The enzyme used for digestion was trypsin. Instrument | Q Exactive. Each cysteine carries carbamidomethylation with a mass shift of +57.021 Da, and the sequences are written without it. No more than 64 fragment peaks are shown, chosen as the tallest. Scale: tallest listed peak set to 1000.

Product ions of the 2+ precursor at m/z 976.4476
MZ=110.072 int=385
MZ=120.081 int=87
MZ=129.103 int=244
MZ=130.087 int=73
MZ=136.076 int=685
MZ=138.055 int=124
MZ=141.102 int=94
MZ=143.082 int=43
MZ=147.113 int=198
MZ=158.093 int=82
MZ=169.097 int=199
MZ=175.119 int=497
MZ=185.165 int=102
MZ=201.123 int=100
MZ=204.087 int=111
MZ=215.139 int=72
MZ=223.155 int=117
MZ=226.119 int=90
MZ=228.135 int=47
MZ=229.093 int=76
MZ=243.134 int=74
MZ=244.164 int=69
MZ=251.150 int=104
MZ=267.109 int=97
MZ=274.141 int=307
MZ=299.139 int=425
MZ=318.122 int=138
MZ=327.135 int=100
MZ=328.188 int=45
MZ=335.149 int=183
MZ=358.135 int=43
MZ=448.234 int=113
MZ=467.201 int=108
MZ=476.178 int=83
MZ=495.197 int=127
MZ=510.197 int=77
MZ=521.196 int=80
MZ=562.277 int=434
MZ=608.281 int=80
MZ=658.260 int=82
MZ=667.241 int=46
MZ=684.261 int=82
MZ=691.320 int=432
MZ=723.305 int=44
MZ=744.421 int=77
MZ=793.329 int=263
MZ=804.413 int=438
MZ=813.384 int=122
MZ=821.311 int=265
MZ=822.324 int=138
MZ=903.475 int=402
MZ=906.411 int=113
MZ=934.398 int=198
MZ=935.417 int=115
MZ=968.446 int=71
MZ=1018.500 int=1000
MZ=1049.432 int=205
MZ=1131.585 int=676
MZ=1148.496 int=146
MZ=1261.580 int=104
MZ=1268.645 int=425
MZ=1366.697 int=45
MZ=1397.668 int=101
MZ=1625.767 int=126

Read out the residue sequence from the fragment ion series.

The neutral mass is 1950.881 Da for the 2+ precursor at m/z 976.4476.

y series, reading in from the C-terminus, initial value water plus a proton (19.018):
y1 175.119: +156.101 = R
y2 335.149: +160.030 = C(+57.02)
y3 448.234: +113.085 = L/I
y4 562.277: +114.043 = N
y5 691.320: +129.043 = E
y6 804.413: +113.093 = L/I
y7 903.475: +99.062 = V
y8 1018.500: +115.025 = D
y9 1131.585: +113.085 = L/I
y10 1268.645: +137.060 = H
y11 1397.668: +129.023 = E
y? 1625.767: +228.099 = a mass that would fit D + L/I, or E + V, or M + P, or N + N
Gap from the last y ion to MH+: 326.12 = maybe Y + Y

The b-ion series, read from the N-terminus, with a start of 1.007 (one proton):
b2 327.135: +326.128 = maybe Y + Y
b? 684.261: +357.126 = a gap, not read here
b? 821.311: +137.050 = H
b? 934.398: +113.087 = L/I
b? 1049.432: +115.034 = D
b? 1148.496: +99.064 = V
b? 1261.580: +113.084 = L/I

That gives <326.128><228.099>EHLDVLENLCR; these steps do not settle the rest. Any L could be I.

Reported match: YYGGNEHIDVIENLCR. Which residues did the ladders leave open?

326.128: YY, 326.127 by calculation
228.099: GGN, 228.086 by calculation
The whole peptide comes to 1950.889 Da, against 1950.881 measured.

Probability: 99%
Marked peaks:
- 1018.500: y8
- 136.076: immonium Y
- 1131.585: y9
- 175.119: y1
- 804.413: y6
- 562.277: y4
- 691.320: y5
- 299.139: a2
- 1268.645: y10
- 903.475: y7
- 110.072: immonium H
- 821.311: b7
- 793.329: a7
- 1049.432: b9
- 934.398: b8
- 335.149: y2
- 1148.496: b10
- 318.122: y2-NH3
- 1625.767: y14
- 813.384: y14 2+
- 223.155: internal HI-CO
- 906.411: a8
- 448.234: y3
- 1261.580: b11
- 251.150: internal HI
- 1397.668: y11
- 327.135: b2
- 267.109: internal EH
- 158.093: y1-NH3
- 684.261: b6
- 229.093: internal GGN
- 243.134: internal IE
- 215.139: internal IE-CO
- 228.135: internal NL
- 667.241: b6-NH3
- 328.188: internal IDV
- 358.135: internal GGNE